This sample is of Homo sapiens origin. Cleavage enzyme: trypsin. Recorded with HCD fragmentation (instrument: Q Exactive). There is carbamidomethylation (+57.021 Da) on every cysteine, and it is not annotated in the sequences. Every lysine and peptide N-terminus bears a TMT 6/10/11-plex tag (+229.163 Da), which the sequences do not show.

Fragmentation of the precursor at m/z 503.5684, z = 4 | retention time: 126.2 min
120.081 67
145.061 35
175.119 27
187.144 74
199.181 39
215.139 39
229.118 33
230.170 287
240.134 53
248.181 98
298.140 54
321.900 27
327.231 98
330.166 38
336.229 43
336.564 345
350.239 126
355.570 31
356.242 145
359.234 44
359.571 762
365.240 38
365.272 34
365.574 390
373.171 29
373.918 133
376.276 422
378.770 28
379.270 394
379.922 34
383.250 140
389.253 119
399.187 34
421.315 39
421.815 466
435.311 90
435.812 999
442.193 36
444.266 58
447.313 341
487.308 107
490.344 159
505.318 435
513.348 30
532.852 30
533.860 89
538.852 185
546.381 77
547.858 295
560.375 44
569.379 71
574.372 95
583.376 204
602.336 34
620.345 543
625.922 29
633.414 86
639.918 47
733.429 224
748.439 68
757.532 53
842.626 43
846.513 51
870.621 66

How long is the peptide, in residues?
A total of 12 residues.

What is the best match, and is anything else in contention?
KLGIHSALLDEK [almost certain, 99%]

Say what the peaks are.
229.118 → internal-LD
230.170 → intact tag
336.564 → b5+++
365.574 → b6+++
376.276 → y1
379.270 → b3++
389.253 → b7+++
435.812 → b4++
487.308 → y2-H2O
505.318 → y2
538.852 → b6-H2O++
547.858 → b6++
574.372 → b7-H2O++
583.376 → b7++
602.336 → y3-H2O
620.345 → y3
639.918 → b8++
733.429 → y4
757.532 → b3
842.626 → a4
846.513 → y5
870.621 → b4

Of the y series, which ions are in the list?
y1, y2, y3, y4 and y5.

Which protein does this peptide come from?
Glutaredoxin-related protein 5, mitochondrial (GLRX5, Q86SX6), residues 140 to 151.

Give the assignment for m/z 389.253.
That's b7+++ at m/z 389.253, in other words the first 7 residues (KLGIHSA), charge 3+.

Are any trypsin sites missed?
1, C-terminal to K1.